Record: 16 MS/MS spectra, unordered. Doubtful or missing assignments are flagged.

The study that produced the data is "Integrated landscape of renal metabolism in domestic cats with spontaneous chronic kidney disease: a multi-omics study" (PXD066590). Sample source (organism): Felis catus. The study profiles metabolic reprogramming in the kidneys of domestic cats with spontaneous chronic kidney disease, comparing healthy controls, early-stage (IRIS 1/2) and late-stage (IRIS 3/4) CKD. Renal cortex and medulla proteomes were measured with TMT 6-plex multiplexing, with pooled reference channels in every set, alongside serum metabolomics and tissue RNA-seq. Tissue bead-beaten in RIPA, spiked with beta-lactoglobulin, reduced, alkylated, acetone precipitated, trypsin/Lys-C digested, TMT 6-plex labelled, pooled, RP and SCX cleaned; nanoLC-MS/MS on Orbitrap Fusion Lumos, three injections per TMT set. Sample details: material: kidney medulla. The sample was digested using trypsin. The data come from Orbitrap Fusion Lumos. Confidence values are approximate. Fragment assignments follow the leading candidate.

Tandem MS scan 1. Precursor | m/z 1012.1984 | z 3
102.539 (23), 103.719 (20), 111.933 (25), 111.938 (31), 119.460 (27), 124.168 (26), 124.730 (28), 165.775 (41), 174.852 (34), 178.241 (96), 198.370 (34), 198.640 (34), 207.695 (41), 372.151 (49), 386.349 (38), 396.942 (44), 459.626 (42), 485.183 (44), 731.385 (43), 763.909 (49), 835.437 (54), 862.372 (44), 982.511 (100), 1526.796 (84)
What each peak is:
982.511: b6+
1526.796: y14+
835.437: b5+
763.909: y14++
Peptide: (+229.16)-MMFPVFLGEQVPPETLASTLAELER
Confidence in the match: possible, 60%

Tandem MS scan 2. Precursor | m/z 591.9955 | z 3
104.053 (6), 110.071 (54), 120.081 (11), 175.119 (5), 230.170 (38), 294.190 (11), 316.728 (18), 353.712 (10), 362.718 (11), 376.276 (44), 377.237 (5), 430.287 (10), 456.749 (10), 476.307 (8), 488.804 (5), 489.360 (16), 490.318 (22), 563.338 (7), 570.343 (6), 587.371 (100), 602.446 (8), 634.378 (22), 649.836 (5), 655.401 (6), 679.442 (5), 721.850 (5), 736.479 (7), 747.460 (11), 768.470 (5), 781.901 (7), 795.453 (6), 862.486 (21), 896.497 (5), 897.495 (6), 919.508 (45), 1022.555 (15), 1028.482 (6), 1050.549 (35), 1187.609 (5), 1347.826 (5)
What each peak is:
587.371: y3+
110.071: imm. H
919.508: b7+
376.276: y1+
230.170: tag ion
1050.549: b8+
490.318: y2+
634.378: b4+
862.486: b6+
1022.555: a8+
747.460: b5+
120.081: imm. F
362.718: y4++
294.190: y3++
456.749: y6++
476.307: b2+
563.338: b3+
104.053: imm. M
570.343: y3-NH3+
649.836: y10++
377.237: b1+
1187.609: b9+
Peptide: (+229.16)-FVSAIDGMHPNK(+229.16)
Confidence in the match: confident, 99%

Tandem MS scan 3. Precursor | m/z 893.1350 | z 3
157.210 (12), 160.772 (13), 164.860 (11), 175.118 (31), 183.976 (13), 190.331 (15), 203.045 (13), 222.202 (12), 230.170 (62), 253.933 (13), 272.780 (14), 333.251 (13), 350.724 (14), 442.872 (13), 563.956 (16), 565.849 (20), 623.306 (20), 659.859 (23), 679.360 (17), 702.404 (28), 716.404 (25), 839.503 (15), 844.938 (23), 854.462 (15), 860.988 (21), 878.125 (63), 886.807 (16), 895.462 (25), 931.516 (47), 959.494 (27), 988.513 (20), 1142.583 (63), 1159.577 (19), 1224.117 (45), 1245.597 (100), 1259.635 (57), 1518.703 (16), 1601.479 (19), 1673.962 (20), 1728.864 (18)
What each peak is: -
Peptide: no confident match

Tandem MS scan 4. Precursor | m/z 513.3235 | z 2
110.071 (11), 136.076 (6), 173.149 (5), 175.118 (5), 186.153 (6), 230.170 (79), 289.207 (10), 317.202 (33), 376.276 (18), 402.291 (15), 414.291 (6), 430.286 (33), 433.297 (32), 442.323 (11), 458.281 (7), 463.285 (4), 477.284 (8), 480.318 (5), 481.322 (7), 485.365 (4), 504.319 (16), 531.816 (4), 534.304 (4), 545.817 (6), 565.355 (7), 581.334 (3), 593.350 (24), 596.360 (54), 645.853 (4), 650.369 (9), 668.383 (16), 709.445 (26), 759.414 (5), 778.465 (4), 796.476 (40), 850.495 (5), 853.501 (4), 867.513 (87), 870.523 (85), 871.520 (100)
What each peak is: -
Peptide: not identified

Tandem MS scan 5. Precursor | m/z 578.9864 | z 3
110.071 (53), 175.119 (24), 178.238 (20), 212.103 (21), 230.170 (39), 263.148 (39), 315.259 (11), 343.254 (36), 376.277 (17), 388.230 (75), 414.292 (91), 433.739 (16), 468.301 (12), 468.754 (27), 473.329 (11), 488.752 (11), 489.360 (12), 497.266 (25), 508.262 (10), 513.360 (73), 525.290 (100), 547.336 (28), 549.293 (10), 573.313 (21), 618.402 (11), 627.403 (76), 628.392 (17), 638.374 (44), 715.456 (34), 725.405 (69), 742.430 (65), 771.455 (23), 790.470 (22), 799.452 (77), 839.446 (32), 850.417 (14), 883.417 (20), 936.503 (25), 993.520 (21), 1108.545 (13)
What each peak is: -
Peptide: none found

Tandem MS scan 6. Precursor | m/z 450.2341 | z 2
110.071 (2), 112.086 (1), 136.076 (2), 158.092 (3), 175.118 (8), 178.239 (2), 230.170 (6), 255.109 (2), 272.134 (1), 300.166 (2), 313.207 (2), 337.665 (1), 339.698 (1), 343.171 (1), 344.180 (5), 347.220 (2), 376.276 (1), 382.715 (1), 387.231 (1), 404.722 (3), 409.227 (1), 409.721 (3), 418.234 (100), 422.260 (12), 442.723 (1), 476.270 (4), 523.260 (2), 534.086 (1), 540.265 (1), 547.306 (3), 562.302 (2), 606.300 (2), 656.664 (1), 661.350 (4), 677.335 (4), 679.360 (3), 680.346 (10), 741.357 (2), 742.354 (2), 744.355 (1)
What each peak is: -
Peptide: not identified

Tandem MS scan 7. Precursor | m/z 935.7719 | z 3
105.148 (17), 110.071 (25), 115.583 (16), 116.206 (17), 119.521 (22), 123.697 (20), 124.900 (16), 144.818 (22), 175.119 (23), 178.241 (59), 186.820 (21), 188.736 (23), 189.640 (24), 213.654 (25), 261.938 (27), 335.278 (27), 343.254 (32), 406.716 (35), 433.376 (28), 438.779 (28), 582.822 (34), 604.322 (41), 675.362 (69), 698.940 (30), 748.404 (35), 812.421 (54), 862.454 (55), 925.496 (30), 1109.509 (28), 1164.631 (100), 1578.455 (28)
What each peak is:
1164.631: y11+
675.362: y6+
862.454: b7+
812.421: y7+
604.322: y5+
406.716: y7++
748.404: b6+
582.822: y11++
343.254: b1+
925.496: y8+
1109.509: b9+
110.071: imm. H
175.119: y1+
Peptide: (+229.16)-LSSSGSNC(+57.02)SSGSEGDPAALHAGIC(+57.02)VR
Confidence in the match: probable, 90%

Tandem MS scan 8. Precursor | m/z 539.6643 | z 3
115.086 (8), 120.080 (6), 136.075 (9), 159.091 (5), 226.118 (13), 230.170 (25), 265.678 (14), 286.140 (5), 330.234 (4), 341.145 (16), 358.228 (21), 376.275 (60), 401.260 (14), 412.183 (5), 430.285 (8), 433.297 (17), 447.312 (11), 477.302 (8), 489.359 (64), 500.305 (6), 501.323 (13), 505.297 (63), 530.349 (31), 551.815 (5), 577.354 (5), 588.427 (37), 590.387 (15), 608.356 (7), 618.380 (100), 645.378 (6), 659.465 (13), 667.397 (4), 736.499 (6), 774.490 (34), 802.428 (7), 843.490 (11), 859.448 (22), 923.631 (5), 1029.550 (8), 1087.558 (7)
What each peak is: -
Peptide: none found

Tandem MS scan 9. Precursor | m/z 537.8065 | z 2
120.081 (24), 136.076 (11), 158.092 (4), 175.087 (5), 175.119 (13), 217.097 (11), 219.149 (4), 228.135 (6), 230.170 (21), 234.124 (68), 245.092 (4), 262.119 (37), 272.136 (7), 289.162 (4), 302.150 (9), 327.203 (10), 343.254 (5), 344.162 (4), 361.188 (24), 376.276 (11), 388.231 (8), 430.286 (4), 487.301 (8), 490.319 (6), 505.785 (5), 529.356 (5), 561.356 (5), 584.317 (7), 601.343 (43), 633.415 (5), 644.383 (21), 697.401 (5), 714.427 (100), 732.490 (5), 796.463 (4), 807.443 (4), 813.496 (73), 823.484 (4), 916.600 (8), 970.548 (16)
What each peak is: -
Peptide: none found

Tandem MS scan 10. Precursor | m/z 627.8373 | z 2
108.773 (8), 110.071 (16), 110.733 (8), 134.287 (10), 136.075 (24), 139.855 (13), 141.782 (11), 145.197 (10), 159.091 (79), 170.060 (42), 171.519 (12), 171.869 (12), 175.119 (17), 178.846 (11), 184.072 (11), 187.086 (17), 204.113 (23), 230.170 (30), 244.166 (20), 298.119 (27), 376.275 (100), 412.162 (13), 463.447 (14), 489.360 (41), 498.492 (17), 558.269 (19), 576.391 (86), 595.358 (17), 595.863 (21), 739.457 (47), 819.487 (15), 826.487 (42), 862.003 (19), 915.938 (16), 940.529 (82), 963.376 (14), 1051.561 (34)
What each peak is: -
Peptide: unknown

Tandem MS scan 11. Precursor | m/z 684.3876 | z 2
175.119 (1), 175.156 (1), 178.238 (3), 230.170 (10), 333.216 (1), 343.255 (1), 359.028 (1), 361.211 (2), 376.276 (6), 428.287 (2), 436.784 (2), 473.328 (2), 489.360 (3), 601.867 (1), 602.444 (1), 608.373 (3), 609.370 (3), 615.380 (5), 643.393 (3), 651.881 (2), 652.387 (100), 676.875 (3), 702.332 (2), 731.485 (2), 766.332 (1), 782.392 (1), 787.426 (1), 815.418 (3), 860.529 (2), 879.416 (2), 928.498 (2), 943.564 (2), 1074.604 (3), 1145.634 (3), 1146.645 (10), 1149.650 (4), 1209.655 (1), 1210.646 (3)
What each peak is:
652.387: precursor-CH4SO++
230.170: tag ion
376.276: y1+
489.360: y2+
815.418: b5-CH4SO+
943.564: y6-CH4SO+
702.332: b4-CH4SO+
361.211: b1+
731.485: y4+
879.416: b5+
928.498: b6-CH4SO+
860.529: y5+
766.332: b4+
333.216: a1+
602.444: y3+
Peptide: (+229.16)-MM(+15.99)EEILK(+229.16)
Confidence in the match: probable, 85%
Other candidates: (+229.16)-M(+15.99)MEEILK(+229.16) (unlikely, 5%)

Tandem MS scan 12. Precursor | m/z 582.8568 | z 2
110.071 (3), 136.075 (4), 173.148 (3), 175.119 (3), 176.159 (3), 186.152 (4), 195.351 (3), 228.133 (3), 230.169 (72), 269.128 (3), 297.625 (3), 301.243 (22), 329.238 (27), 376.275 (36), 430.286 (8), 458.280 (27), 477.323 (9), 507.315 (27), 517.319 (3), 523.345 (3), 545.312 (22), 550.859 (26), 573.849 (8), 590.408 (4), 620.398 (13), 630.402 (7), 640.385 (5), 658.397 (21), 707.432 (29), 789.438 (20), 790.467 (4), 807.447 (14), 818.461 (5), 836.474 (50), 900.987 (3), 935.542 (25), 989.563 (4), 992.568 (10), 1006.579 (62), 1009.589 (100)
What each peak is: -
Peptide: no confident match

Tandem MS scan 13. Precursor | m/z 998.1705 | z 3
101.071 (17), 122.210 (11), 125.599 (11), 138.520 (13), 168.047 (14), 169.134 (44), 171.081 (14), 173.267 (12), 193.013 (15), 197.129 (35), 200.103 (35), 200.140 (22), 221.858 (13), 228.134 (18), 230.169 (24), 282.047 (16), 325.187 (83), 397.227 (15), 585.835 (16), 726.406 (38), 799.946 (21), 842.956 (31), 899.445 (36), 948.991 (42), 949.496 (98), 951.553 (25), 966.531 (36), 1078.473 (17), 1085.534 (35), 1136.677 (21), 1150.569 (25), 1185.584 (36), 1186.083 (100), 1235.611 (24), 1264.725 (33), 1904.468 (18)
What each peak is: -
Peptide: no peptide assigned

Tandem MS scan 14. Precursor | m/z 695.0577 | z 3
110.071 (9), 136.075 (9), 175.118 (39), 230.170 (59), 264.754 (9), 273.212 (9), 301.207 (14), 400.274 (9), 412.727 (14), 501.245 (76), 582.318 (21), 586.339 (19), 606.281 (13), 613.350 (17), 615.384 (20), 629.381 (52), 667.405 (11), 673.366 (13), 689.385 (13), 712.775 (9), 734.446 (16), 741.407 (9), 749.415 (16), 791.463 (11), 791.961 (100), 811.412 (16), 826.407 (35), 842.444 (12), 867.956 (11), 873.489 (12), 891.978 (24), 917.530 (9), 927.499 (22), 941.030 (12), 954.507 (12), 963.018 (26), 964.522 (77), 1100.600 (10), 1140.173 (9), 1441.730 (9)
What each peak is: -
Peptide: no confident match

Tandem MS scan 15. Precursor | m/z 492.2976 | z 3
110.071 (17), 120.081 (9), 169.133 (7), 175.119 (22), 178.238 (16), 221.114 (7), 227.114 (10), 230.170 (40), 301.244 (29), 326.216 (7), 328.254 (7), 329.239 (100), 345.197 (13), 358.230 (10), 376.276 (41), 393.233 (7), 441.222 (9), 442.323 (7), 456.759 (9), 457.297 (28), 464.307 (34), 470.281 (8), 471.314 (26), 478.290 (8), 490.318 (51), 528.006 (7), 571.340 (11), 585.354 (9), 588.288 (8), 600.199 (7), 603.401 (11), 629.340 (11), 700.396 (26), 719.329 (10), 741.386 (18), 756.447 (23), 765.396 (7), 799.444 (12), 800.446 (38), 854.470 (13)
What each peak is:
490.318: y2+
376.276: y1+
230.170: tag ion
457.297: b3+
700.396: b5+
854.470: b7-H2O+
603.401: y3+
358.230: b2+
Peptide: (+229.16)-GAVWGATLNK(+229.16)
Confidence in the match: probable, 90%

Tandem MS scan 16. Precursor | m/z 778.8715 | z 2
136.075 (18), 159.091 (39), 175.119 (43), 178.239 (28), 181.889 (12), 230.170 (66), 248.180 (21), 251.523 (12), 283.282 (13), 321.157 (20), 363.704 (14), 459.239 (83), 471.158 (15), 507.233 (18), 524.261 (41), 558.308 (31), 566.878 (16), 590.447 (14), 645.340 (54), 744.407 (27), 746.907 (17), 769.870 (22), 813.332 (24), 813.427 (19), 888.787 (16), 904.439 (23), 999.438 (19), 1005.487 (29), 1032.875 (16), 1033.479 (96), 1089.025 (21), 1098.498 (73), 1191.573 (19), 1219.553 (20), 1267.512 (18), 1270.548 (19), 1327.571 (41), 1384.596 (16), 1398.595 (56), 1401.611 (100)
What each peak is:
1033.479: b7+
230.170: tag ion
175.119: y1+
524.261: y3+
159.091: imm. W
1005.487: a7+
769.870: precursor-H2O++
321.157: y2-NH3+
1219.553: b8+
1191.573: a8+
507.233: y3-NH3+
136.075: imm. Y
Peptide: (+229.16)-IQETC(+57.02)GDWYR
Confidence in the match: possible, 45%